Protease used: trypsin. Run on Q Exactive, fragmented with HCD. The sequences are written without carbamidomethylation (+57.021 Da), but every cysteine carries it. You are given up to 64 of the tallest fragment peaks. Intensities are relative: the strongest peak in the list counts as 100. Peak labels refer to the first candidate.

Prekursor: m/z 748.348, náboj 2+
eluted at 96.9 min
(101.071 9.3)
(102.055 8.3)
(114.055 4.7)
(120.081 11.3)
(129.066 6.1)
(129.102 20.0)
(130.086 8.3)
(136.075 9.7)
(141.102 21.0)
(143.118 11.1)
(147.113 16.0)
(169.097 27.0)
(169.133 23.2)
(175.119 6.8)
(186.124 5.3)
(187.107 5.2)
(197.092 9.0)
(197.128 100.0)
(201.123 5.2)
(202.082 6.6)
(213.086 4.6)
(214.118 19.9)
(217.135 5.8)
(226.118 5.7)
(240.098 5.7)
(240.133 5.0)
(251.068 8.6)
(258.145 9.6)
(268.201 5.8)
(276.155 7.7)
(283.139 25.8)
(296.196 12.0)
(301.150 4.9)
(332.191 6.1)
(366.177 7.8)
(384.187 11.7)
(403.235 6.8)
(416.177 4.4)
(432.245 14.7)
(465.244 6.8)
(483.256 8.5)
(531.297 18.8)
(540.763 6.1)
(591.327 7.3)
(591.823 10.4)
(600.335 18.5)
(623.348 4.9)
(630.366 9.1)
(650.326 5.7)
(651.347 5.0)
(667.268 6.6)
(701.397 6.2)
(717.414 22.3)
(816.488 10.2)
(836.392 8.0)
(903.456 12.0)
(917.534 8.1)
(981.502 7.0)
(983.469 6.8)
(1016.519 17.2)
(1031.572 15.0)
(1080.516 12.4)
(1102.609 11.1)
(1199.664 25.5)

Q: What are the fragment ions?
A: 147.113 (y1); 650.326 (y5); 836.392 (y7); 983.469 (y8); 1080.516 (y9); 540.763 (y9++); 214.118 (b2); 301.150 (b3); 416.177 (b4); 129.102 (y1-H2O); 130.086 (y1-NH3); 1016.519 (y9-CH4SO); 197.092 (b2-NH3); 283.139 (b3-H2O); 186.124 (a2); 102.055 (E immonium); 120.081 (F immonium)

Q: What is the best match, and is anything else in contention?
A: VNSDPFGEGWM(+15.99)IK (firm)

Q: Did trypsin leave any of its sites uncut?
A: No, none.

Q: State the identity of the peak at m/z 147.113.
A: That's y1 at m/z 147.113, in other words the last residue (K), charge 1+.

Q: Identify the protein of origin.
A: Glycine cleavage system H protein (D9Q98_002090, A0A9D4Z0K7), residues 120 to 132.